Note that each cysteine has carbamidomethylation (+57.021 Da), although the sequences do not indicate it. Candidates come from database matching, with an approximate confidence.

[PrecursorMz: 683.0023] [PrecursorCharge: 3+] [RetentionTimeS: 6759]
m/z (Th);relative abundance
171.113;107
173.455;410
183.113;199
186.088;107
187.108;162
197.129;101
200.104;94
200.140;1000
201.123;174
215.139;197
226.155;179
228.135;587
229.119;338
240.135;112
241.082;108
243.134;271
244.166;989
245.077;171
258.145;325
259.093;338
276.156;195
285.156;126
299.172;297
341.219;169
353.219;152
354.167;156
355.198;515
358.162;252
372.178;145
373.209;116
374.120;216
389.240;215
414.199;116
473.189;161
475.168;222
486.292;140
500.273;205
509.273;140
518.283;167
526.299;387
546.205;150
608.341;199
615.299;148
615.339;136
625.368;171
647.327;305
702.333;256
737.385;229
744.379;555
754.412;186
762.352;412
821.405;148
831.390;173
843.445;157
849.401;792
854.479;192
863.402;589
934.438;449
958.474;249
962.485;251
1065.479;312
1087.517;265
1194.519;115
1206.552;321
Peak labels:
200.14  a2
228.14  b2
258.15  y2-H2O
276.16  y2
285.16  int(NAV)
299.17  int(LNA)
341.22  b3
354.17  int(EEI-H2O)
358.16  int(EVE)
372.18  int(EEI)
374.12  int(DEE)
389.24  y3
414.20  int(NAVE)
475.17  int(TDEE)
500.27  y4-H2O
509.27  b5-NH3
518.28  y4
526.30  b5
608.34  b6-NH3
625.37  b6
647.33  y5
737.39  b7-NH3
754.41  b7
762.35  y6
863.40  y7
934.44  y8
958.47  y17-NH3++
1065.48  y9
1194.52  y10
Proposed peptide: NILNAVEVEMATDEEIEK [0.99]
Chemical formula: C86H143N21O34S | Monoisotopic mass: 2045.9827 Da | Precursor error: +1.2 ppm | Explained intensity: 48% | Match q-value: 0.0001 | Protein match: Proline--tRNA ligase (proS, Q8RIE2) | Protein positions: 308-325 | Neutral mass: 2045.985 Da | Order not shown by the fragments: N1-I2, N4-A5, E17-K18

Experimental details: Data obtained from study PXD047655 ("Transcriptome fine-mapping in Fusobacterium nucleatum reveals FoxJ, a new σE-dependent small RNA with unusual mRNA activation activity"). The material is from Fusobacterium nucleatum subsp. nucleatum ATCC 23726. Conditions of this sample: strain: ATCC 23726; material: cells; genome: NZ_CP028109.1. Proteolysis: trypsin. Data were collected with HCD fragmentation on Orbitrap Fusion.